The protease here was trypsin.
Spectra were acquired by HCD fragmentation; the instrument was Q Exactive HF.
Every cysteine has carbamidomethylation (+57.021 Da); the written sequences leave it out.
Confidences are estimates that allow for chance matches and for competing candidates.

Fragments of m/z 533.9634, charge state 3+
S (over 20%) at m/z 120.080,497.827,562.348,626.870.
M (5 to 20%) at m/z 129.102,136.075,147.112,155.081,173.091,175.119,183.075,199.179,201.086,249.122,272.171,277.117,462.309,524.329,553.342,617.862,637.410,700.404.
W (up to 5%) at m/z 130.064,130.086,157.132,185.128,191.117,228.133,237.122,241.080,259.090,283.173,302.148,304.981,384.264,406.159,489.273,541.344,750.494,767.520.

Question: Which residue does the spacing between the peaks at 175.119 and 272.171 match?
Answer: A gap of 97.052 fits proline (P), residue mass 97.053.

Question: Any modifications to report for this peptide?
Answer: Negative.

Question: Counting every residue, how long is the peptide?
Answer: 14 residues.

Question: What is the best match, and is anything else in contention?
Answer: EAFEEAGVLLLRPR
Confidence: confident

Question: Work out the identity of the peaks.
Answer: 175.119: y1, 272.171: y2, 767.520: y6, 384.264: y6 2+, 462.309: y8 2+, 497.827: y9 2+, 562.348: y10 2+, 626.870: y11 2+, 700.404: y12 2+, 201.086: b2, 524.329: y4-NH3, 637.410: y5-NH3, 750.494: y6-NH3, 553.342: y10-H2O 2+, 617.862: y11-H2O 2+, 183.075: b2-H2O, 173.091: a2, 228.133: internal-AGV, 241.080: internal-EE-H2O, 249.122: internal-FE-CO, 259.090: internal-EE, 277.117: internal-FE, 406.159: internal-FEE, 120.080: Imm-F

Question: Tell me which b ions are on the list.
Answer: b2.

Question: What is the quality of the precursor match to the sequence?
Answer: Theoretical m/z = 533.9666, thus error = -6.0 ppm.

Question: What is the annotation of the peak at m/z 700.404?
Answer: Assignment for m/z 700.404: y12 2+, i.e. the last 12 residues (FEEAGVLLLRPR), charge 2+.

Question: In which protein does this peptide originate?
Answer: Acyl-coenzyme A diphosphatase NUDT19 (Nudt19, P11930), residues 112 to 125.